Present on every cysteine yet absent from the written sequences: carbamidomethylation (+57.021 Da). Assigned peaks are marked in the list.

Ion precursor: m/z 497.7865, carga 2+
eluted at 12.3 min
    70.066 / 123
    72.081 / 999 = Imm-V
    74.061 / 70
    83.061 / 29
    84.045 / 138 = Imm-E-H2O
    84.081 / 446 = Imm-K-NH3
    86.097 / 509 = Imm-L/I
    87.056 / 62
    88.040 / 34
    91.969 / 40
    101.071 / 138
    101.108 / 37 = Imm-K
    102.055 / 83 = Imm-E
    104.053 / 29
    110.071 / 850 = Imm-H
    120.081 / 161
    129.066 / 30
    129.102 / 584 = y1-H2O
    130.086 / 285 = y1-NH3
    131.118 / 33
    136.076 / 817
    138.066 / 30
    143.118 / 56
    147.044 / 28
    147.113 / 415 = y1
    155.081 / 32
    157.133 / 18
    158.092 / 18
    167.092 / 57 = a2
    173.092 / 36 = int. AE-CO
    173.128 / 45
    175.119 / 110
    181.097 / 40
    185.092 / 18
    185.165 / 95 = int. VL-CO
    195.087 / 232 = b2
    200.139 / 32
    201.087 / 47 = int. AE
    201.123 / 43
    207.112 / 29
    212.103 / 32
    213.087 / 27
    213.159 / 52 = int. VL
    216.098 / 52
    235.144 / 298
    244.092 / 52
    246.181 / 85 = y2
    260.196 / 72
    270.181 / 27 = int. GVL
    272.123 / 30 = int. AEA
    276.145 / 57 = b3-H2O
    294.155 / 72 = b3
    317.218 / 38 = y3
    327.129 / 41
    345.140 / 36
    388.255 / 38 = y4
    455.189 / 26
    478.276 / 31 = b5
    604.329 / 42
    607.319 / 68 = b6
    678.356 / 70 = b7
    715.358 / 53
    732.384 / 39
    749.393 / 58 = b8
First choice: HGVLAEAAVK
Probability correct: 0.99
Formula: C44H75N13O13; Calculated mass: 993.5607 Da; Matched intensity: 66%; Observed mass: 993.558 Da

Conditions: Digest: trypsin. Instrument and fragmentation method: Q Exactive, HCD.